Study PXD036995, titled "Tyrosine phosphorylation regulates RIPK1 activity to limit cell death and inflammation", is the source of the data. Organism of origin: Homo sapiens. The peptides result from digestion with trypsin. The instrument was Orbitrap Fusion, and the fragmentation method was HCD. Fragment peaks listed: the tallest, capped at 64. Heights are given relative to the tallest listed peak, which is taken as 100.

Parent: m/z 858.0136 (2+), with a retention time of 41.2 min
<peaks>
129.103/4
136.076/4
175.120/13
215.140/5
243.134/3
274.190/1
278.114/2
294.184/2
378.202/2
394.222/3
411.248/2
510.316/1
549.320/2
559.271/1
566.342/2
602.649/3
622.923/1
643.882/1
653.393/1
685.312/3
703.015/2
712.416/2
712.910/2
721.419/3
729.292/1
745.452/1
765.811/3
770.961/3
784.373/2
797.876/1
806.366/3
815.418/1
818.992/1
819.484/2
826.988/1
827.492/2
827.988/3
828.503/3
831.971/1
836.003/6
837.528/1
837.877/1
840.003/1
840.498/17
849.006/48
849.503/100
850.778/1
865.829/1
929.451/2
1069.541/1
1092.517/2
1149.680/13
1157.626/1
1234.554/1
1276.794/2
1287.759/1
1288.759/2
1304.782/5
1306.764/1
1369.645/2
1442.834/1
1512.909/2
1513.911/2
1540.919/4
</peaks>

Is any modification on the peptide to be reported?
No, nothing to report.

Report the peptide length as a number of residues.
Peptide length = 15 residues.

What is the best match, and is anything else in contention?
QPLARPNTLTLVHVR
Estimated confidence: 99%
Could also be: none in contention

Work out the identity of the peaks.
849.503 (prec-NH3++), 849.006 (prec-H2O++), 1149.680 (y10), 175.120 (y1), 215.140 (int(TL)), 1304.782 (b12), 1540.919 (b14), 394.222 (y3-NH3), 721.419 (b13++), 770.961 (b14++), 566.342 (b5), 411.248 (y3), 1513.911 (a14 iso1), 1512.909 (a14), 549.320 (b5-NH3), 712.910 (b13-NH3++), 1288.759 (y11-NH3), 712.416 (b13-H2O++), 1287.759 (b12-NH3), 653.393 (y11++), 643.882 (b12-H2O++), 745.452 (y13++), 274.190 (y2), 510.316 (y4), 837.528 (y7)

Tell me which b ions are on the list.
b5, b12, b13 and b14.

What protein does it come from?
Nuclear pore complex protein Nup155 (NUP155, O75694), residues 377 to 391.